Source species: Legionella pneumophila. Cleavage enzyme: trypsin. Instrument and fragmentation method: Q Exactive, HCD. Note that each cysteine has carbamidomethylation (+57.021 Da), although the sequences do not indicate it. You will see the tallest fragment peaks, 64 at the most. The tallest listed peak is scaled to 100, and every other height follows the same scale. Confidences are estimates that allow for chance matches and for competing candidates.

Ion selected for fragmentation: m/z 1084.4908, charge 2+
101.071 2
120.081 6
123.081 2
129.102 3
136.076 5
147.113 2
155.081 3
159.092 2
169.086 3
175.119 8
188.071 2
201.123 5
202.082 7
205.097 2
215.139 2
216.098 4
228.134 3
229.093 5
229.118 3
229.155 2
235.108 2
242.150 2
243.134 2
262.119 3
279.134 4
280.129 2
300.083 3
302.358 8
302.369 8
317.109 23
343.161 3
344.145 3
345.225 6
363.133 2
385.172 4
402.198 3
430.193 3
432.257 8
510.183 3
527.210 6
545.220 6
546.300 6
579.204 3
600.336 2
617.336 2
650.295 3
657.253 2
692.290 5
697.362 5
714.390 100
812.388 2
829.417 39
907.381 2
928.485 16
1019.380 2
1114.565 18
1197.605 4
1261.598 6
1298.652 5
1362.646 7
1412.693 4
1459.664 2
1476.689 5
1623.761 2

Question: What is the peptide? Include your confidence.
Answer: SNDLDFNTM[Oxidation]WVDPANSGIR - almost certain

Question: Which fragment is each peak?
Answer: y7 = 714.390, y8 = 829.417, b3 = 317.109, y10 = 1114.565, y9 = 928.485, y1 = 175.119, y4 = 432.257, b2 = 202.082, y12 = 1362.646, y5 = 546.300, y11 = 1261.598, immonium F = 120.081, y3 = 345.225, b5 = 545.220, b5-18 = 527.210, y13 = 1476.689, y12-64 = 1298.652, y7-17 = 697.362, b6 = 692.290, internal DL-28 = 201.123, y13-64 = 1412.693, internal NT = 216.098, y11-64 = 1197.605, b4 = 430.193, internal DLD = 344.145, a4 = 402.198, b3-17 = 300.083, internal NDL = 343.161, internal FN = 262.119, internal DL = 229.118, b8 = 907.381, y14 = 1623.761, immonium W = 159.092, y13-17 = 1459.664, y14^2 = 812.388, y6 = 617.336, internal NTM[Oxidation] = 363.133